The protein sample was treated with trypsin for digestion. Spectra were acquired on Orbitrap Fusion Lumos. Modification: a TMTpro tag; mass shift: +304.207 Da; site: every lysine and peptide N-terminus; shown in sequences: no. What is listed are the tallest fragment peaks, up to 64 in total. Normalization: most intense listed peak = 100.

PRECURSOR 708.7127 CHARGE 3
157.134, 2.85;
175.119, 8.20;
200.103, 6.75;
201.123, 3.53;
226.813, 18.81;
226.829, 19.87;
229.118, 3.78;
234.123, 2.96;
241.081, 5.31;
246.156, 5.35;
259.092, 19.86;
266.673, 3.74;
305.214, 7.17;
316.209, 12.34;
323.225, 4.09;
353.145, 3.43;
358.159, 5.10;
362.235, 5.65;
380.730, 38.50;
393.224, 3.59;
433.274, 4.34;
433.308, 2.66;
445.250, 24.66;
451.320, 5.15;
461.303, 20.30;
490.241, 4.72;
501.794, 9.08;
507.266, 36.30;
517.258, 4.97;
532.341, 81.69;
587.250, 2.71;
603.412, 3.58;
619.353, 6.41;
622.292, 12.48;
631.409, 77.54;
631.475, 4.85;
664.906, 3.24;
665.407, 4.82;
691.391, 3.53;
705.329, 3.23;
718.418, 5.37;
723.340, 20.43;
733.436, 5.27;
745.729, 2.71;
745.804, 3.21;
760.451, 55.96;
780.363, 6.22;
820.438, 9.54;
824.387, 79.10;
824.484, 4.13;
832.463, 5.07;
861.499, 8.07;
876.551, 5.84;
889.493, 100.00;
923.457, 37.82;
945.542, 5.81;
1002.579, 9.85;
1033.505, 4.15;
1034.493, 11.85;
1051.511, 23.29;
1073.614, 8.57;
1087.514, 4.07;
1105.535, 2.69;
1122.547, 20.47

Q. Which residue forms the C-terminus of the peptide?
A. R, arginine.

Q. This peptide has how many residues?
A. Residues: 17.

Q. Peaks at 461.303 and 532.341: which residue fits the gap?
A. Here the gap is 71.038, a match for alanine (A) with its residue mass of 71.037.

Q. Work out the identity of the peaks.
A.
y1: 175.119
y2: 246.156
y3: 393.224
y4: 507.266
y5: 622.292
y6: 723.340
y7: 824.387
y8: 923.457
y9: 1051.511
y10: 1122.547
b1: 362.235
b2: 461.303
b3: 532.341
b4: 631.409
b5: 760.451
b6: 889.493
b7: 1002.579
b8: 1073.614
y4-NH3: 490.241
y6-H2O: 705.329
y9-H2O: 1033.505
y9-NH3: 1034.493
y9-H2O++: 517.258
y10-NH3: 1105.535
a2: 433.308
a4: 603.412
a6: 861.499
int AQ: 200.103
int VT: 201.123
int VE: 229.118
int EE-H2O: 241.081
int EE: 259.092
int VEE: 358.159
intact tag: 305.214

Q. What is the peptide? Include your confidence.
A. GVAVEELAQVTTDNFAR, 99%

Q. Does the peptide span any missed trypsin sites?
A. No, none.